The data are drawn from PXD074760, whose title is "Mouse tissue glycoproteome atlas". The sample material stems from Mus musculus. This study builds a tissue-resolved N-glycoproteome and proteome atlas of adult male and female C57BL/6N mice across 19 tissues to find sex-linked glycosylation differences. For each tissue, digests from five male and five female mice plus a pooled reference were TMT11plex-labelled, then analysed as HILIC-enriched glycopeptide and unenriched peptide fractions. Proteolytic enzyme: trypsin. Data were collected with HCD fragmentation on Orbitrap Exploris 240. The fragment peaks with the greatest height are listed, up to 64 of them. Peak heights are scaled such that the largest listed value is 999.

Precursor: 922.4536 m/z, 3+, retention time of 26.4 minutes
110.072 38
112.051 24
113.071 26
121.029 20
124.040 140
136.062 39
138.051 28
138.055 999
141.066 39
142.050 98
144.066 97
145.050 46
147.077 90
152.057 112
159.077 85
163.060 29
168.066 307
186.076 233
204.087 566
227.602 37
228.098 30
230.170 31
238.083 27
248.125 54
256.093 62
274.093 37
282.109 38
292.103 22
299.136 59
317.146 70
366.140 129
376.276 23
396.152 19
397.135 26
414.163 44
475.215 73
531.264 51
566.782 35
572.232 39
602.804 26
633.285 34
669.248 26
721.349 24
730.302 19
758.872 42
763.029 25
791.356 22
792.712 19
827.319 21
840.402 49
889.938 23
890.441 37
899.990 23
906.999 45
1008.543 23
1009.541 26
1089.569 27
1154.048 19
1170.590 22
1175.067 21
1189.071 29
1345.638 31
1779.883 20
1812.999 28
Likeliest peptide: [+229.1629]-RAMANC[+57.0215]QAAQGQYVHTGSSGAAATQ
Confidence in the match: 85%
Calculated monoisotopic mass: 2764.2972 Da
Share of listed intensity explained: 10%
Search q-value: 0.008
Protein: Fructose-bisphosphate aldolase B (Aldob, Q91Y97)
Protein positions: 331-355
Organism: Mus musculus
Measured neutral mass: 2764.339 Da
Termini: one end was not made by the enzyme
Residues the ladder does not order: R1-Q7, A9-Q12, H15-A23
Peak assignments:
- 110.072: immonium H
- 147.077: y1
- 230.170: cleaved tag
- 248.125: y2
- 531.264: b7++
- 566.782: b8++
- 758.872: b12++
- 840.402: b13++
- 889.938: b14++
- 890.441: b14++ isotope